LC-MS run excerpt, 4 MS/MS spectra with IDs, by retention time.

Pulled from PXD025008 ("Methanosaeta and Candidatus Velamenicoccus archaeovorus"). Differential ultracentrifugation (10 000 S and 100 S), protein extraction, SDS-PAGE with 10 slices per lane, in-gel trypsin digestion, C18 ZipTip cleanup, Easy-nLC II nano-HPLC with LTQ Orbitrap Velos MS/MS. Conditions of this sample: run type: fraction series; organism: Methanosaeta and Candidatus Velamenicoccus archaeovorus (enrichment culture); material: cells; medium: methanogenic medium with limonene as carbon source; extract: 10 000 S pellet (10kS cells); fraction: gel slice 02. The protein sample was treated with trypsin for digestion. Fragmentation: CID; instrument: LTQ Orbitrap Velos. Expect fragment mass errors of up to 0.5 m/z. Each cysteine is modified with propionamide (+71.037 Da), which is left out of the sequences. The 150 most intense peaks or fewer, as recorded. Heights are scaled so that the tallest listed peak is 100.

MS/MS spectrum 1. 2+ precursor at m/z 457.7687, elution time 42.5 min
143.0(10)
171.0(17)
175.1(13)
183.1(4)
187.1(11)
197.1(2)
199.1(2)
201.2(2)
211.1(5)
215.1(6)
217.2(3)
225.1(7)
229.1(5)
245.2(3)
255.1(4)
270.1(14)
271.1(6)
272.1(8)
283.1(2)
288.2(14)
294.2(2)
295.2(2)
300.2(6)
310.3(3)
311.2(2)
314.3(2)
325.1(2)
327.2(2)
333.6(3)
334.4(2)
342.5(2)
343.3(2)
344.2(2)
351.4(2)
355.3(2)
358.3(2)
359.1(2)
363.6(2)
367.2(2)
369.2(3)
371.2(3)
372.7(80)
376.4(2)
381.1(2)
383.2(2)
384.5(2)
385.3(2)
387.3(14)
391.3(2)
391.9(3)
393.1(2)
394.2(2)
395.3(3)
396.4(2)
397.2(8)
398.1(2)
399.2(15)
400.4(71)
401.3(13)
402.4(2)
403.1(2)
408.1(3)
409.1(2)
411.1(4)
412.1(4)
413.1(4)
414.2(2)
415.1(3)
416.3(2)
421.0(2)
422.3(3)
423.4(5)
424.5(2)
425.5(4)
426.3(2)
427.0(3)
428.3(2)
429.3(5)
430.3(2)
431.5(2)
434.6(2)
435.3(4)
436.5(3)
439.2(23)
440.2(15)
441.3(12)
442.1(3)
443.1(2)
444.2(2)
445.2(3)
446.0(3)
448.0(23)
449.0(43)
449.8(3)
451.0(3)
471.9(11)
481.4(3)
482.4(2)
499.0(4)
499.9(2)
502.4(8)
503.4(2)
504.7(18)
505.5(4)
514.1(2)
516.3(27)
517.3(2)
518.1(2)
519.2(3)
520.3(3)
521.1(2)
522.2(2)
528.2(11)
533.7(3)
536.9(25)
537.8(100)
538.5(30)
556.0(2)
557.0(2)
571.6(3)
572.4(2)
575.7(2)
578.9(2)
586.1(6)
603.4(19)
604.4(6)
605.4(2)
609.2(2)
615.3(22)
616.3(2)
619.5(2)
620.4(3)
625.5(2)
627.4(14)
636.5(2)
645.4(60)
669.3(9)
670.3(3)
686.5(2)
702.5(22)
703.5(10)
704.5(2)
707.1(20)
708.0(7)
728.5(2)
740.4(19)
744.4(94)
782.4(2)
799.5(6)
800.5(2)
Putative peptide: GIVEEVIR
ID confidence: 99%
Calculated monoisotopic mass: 913.5233 Da
Annotation: 744.4 [y6], 372.7 [y6^2], 645.4 [y5], 449.0 [parent-18^2], 516.3 [y4], 740.4 [b7], 171.0 [b2], 399.2 [b4], 270.1 [b3], 387.3 [y3], 627.4 [b6], 288.2 [y2], 175.1 [y1], 528.2 [b5], 143.0 [a2], 369.2 [y3-18], 517.3 [y4 M+1]

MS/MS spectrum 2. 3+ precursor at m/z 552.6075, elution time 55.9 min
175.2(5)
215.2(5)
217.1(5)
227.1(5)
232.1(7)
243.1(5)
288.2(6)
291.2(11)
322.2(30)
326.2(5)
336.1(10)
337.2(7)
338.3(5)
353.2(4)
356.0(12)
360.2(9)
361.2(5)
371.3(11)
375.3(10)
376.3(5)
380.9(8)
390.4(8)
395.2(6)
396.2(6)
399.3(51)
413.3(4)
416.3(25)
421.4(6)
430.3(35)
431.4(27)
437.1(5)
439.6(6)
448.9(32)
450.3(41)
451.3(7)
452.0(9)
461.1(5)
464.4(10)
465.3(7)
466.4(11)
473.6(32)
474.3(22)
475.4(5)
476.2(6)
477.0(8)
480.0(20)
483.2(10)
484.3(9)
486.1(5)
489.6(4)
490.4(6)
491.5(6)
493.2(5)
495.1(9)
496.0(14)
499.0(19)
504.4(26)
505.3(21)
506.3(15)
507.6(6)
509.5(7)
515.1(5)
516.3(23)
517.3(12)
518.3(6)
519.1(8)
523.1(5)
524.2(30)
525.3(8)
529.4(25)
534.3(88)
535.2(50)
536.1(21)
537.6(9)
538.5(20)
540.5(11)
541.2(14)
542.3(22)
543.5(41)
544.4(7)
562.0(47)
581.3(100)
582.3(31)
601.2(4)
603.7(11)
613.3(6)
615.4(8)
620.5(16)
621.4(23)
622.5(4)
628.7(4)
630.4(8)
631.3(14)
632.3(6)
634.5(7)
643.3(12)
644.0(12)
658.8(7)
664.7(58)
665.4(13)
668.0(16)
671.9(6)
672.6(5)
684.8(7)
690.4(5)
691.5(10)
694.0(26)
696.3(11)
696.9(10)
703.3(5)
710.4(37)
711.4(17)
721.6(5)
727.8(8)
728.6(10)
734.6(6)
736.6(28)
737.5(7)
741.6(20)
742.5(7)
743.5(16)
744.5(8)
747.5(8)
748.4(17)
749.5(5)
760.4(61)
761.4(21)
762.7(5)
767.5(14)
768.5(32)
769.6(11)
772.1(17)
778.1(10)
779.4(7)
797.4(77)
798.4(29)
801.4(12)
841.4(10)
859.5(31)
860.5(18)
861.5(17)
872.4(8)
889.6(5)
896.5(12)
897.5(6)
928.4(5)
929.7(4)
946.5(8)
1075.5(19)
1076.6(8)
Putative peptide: LGVTYPEVSEMQFR
ID confidence: 99%
Calculated monoisotopic mass: 1654.8025 Da
Annotation: 581.3 [y4], 534.3 [b5], 797.4 [y6], 760.4 [b7], 399.3 [y6^2], 562.0 [y9^2], 450.3 [y3], 710.4 [y5], 430.3 [b8^2], 473.6 [b9^2], 448.9 [y7^2], 582.3 [y4 M+1], 859.5 [b8], 322.2 [y2], 798.4 [y6 M+1], 694.0 [y11^2], 516.3 [b5-18], 761.4 [b7 M+1], 741.6 [b13^2], 538.5 [b10^2], 1075.5 [b10], 860.5 [b8 M+1], 711.4 [y5 M+1], 772.1 [y13^2], 743.5 [y12^2], 668.0 [b12^2], 631.3 [b6], 896.5 [y7], 643.3 [y10^2], 291.2 [y4^2], 603.7 [b11^2], 371.3 [b4], 841.4 [b8-18], 1076.6 [b10 M+1], 380.9 [b7^2], 946.5 [b9], 451.3 [y3 M+1], 779.4 [y6-18], 632.3 [b6 M+1], 613.3 [b6-18], 897.5 [y7 M+1], 175.2 [y1], 928.4 [b9-18], 353.2 [b4-18]

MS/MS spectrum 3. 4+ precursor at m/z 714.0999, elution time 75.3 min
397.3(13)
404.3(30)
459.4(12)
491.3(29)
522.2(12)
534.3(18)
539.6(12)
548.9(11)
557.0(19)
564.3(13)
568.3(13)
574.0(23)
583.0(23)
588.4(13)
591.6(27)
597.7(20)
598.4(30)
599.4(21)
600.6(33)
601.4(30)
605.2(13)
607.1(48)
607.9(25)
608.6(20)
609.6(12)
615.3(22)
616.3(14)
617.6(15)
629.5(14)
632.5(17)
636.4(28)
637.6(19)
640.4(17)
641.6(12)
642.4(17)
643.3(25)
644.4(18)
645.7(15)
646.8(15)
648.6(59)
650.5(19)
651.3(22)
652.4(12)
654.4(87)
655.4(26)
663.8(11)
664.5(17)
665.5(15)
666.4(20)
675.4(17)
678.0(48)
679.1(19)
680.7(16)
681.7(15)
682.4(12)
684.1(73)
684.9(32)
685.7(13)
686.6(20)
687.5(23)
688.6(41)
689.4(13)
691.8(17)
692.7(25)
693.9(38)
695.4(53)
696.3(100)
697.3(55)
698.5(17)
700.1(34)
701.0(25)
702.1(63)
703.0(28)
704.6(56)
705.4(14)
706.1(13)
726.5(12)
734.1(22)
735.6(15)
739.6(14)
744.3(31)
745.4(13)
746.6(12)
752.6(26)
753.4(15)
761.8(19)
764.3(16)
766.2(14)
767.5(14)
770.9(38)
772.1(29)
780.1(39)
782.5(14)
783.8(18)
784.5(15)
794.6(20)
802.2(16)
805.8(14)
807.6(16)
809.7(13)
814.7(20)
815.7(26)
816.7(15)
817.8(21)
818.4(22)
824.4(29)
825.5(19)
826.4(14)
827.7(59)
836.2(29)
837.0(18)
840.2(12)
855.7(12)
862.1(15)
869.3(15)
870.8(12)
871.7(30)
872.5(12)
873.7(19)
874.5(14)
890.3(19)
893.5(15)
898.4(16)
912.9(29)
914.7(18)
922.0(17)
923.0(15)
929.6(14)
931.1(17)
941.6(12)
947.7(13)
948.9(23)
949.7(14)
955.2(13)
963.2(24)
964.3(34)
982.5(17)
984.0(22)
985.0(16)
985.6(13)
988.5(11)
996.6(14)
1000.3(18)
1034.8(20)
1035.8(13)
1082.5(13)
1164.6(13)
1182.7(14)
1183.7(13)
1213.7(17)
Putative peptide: YGEAIATFESLIAAESSTTGSIYSGTAR
ID confidence: 90%
Calculated monoisotopic mass: 2852.3716 Da
Annotation: 654.4 [y6], 827.7 [b16^2], 780.1 [y16^2], 744.3 [y15^2], 404.3 [y4], 491.3 [y5], 655.4 [y6 M+1], 534.3 [b5], 982.5 [b9], 767.5 [y7], 605.2 [b6]

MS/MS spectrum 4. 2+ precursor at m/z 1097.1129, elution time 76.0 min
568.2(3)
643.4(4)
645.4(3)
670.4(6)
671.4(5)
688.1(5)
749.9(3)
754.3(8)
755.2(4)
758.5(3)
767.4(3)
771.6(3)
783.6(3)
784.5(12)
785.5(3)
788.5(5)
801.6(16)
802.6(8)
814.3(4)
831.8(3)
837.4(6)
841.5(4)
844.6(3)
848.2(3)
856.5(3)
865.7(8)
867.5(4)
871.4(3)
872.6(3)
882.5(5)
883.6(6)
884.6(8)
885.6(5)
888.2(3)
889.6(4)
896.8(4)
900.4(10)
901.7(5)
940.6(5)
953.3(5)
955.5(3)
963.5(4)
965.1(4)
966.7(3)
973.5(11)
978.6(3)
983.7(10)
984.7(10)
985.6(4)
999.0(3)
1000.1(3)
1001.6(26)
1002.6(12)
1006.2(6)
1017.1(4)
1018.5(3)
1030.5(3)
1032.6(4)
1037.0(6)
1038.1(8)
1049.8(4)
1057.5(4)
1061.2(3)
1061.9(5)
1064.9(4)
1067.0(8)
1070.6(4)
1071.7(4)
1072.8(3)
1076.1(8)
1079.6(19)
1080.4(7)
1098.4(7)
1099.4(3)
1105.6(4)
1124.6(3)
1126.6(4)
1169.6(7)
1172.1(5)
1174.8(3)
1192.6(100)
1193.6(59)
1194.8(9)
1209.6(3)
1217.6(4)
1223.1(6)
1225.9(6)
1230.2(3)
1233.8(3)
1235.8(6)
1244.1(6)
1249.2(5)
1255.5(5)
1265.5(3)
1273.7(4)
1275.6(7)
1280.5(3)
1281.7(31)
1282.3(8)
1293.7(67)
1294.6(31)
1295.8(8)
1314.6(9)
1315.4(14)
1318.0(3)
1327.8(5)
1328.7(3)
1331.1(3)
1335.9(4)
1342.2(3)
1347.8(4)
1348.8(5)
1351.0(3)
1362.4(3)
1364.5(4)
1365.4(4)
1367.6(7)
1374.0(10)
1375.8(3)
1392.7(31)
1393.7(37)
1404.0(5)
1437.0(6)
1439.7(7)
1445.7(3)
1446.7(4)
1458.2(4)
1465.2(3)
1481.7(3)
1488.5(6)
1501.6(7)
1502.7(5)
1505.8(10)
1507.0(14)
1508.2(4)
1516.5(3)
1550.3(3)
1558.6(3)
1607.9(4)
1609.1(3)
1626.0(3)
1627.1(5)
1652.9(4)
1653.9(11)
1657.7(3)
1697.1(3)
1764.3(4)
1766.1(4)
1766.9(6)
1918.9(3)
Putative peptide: SNLILFIVTPDILSVYETR
ID confidence: 90%
Calculated monoisotopic mass: 2192.2093 Da
Annotation: 1192.6 [y10], 1293.7 [y11], 1193.6 [y10 M+1], 1294.6 [y11 M+1], 1392.7 [y12], 1001.6 [b9], 801.6 [b7], 784.5 [b7-17], 1002.6 [b9 M+1], 984.7 [b9-17], 900.4 [b8], 1505.8 [y13], 983.7 [b9-18], 802.6 [b7 M+1], 754.3 [y6], 670.4 [b6-18], 882.5 [b8-18], 1652.9 [y14], 963.5 [y8-17], 867.5 [y7], 1766.1 [y15], 755.2 [y6 M+1], 985.6 [b9-17 M+1], 785.5 [b7-17 M+1], 568.2 [y4], 1626.0 [b15]